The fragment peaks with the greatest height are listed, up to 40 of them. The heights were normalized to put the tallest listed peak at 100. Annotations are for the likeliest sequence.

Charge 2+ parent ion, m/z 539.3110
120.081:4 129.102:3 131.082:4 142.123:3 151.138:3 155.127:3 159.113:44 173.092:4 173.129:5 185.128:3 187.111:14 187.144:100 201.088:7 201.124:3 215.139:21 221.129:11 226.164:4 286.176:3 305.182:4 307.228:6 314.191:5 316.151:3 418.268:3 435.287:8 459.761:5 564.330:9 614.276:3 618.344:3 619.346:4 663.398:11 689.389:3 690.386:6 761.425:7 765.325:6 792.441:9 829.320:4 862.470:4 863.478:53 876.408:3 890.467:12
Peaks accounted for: y1 = 151.138 | int(AE-CO) = 173.092 | int(IA) = 185.128 | a2 = 187.144 | int(AE) = 201.088 | b2 = 215.139 | b3 = 286.176 | y3 = 307.228 | y5 = 435.287 | y6 = 564.330 | y7 = 663.398 | y8 = 792.441 | y9 = 863.478
Likeliest peptide: TIAEVEGAGVK(+4.03) - 0.99
Elemental formula: C46H76[2H]4N12O17 | Cleavages seen: 7 of 10 | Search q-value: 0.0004 | Protein: Arrestin domain-containing protein 1 (ARRDC1, Q8N5I2) | Location: 221-231 | Protein's organism: Homo sapiens | Neutral mass: 1076.607 Da

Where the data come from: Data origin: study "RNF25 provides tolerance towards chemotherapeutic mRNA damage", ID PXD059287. The specimen is from Homo sapiens. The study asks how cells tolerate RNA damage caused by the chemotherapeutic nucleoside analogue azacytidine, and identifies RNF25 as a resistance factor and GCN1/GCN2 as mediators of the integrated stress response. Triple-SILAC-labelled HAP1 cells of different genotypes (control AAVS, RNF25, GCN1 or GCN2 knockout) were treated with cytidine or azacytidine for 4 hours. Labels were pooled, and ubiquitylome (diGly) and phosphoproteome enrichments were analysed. Sample details: strain: HAP1; material: cells; dose: 5 µM; time: 4 hours; extract: diGly (ubiquitin remnant) peptide enrichment. Cleavage enzyme: trypsin. Instrument: Q Exactive Plus; fragmentation: HCD.